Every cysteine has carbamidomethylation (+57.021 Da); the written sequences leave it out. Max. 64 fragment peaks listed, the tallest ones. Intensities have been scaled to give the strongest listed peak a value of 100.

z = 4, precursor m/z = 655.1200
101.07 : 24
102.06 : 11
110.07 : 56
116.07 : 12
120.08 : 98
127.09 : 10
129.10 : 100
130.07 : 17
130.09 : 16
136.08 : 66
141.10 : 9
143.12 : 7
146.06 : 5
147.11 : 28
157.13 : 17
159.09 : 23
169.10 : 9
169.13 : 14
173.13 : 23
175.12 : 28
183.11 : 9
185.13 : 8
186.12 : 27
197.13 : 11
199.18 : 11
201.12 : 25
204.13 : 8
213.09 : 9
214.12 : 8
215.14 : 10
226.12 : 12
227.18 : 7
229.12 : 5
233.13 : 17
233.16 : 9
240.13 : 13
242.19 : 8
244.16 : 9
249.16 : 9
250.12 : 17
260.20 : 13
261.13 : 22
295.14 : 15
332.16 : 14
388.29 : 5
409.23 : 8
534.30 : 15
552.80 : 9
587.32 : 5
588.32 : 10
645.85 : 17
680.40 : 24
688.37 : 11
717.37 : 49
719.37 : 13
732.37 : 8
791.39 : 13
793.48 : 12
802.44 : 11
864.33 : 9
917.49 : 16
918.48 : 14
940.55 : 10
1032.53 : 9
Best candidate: M[Oxidation]LALKDPVHTVSLQQFIYEKLK
Estimated probability: 90%
Other candidates: none
PTMs: oxidation on M1
Matched intensity: 50%
Protein's organism: Homo sapiens
Measured neutral mass: 2616.451 Da
Order taken from the database: M1-L2, L4-D6, P7-Q15, Y18-E19
Annotated peaks:
101.07,Q immonium
102.06,E immonium
110.07,H immonium
120.08,F immonium
129.10,y1-H2O
130.09,y1-NH3
136.08,Y immonium
147.11,y1
197.13,b2-CH4SO
233.13,a2
242.19,y2-H2O
260.20,y2
261.13,b2
332.16,b3
388.29,y3
552.80,b10-H2O++
645.85,b12-H2O++
680.40,y5
688.37,b6
793.48,y6
940.55,y7

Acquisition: Sampled organism(s): Homo sapiens. Sample conditions: material: primary fibroblasts; treatment: interleukin 1-beta; extract: cytoplasmic fraction; method: Q Exactive, data-dependent, label-free. Enzyme used for proteolysis: trypsin. The spectra were recorded with HCD fragmentation.